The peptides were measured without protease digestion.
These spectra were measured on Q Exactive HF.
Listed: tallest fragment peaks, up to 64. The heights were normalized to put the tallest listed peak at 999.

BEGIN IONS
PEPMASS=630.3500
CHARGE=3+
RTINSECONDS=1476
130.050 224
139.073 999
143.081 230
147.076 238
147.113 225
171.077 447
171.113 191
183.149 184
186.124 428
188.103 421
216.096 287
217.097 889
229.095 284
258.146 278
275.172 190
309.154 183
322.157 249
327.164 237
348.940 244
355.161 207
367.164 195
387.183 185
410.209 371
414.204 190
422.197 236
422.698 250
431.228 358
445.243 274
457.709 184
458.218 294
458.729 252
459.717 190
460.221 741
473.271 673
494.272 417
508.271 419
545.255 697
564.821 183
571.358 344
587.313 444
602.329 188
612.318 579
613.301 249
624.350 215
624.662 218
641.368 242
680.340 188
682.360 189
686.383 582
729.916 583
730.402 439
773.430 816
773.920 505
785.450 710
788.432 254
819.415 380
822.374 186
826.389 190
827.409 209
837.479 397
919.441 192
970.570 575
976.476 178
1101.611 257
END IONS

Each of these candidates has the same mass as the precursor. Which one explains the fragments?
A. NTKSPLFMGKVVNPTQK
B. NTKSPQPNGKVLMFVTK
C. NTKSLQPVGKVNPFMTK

Option A. Matched b and y ion counts: 17 for A, 6 for B and 6 for C.

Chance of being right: 99%
Fragment ions:
* 147.113 = y1
* 186.124 = int. GK
* 188.103 = a2
* 216.096 = b2
* 258.146 = y2-NH3
* 275.172 = y2
* 327.164 = b3-NH3
* 414.204 = b4-NH3
* 431.228 = b4
* 445.243 = int. SPLF
* 473.271 = y4
* 587.313 = y5
* 602.329 = b11++
* 624.350 = parent-H2O+++
* 624.662 = parent-NH3+++
* 641.368 = b6
* 686.383 = y6
* 729.916 = y13++
* 773.430 = y14++
* 773.920 = y14++ isotope
* 785.450 = y7
* 788.432 = b7
* 837.479 = y15++
* 970.570 = y9
* 976.476 = b9
* 1101.611 = y10